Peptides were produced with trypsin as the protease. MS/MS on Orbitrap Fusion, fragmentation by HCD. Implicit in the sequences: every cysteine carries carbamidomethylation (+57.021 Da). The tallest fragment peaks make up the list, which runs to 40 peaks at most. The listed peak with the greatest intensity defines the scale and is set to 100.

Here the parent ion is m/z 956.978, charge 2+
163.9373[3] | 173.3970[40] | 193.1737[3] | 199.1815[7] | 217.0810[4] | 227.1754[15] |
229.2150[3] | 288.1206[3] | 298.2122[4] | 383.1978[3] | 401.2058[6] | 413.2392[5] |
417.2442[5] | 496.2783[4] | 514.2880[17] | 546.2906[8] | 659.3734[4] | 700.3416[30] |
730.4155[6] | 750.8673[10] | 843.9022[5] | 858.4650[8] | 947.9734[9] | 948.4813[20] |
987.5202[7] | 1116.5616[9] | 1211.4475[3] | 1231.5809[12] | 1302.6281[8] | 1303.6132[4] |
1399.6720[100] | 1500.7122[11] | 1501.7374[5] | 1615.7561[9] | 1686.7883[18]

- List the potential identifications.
  ILADTPADEEQALEELR, probability 99%

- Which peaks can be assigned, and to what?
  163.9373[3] [n/a] | 173.3970[40] [n/a] | 193.1737[3] [n/a] | 199.1815[7] [a2] | 217.0810[4] [internal DT] | 227.1754[15] [b2] |
229.2150[3] [n/a] | 288.1206[3] [internal ADT] | 298.2122[4] [b3] | 383.1978[3] [n/a] | 401.2058[6] [internal LADT] | 413.2392[5] [b4] |
417.2442[5] [y3] | 496.2783[4] [b5-H2O] | 514.2880[17] [b5] | 546.2906[8] [y4] | 659.3734[4] [y5] | 700.3416[30] [y12^2] |
730.4155[6] [y6] | 750.8673[10] [y13^2] | 843.9022[5] [y15^2] | 858.4650[8] [y7] | 947.9734[9] [p-H2O^2] | 948.4813[20] [p-NH3^2] |
987.5202[7] [y8] | 1116.5616[9] [y9] | 1211.4475[3] [n/a] | 1231.5809[12] [y10] | 1302.6281[8] [y11] | 1303.6132[4] [n/a] |
1399.6720[100] [y12] | 1500.7122[11] [y13] | 1501.7374[5] [n/a] | 1615.7561[9] [y14] | 1686.7883[18] [y15]